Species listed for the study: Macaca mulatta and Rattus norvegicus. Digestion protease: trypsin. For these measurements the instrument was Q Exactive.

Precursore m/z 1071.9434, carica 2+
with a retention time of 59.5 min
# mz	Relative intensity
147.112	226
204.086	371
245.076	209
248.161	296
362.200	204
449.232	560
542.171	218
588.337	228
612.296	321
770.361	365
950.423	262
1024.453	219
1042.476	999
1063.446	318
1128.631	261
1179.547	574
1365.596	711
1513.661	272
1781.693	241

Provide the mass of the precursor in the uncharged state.
Evaluating 2 × (m/z − 1.00728) gives 2141.872 Da.

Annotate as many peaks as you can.
  147.112 y(1)
  248.161 y(2)
  362.200 y(3)
  449.232 y(4)
  612.296 y(5)
  770.361 y(7)
  1042.476 y(10)
  1179.547 y(11)
  1365.596 y(13)
  245.076 b(2)
  1781.693 b(17)
  1024.453 y(10)-H2O
  542.171 b(5)-H2O

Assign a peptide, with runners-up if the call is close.
EDEEGAFGEHGSQGTYSNTK (0.99)

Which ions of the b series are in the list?
b2 and b17.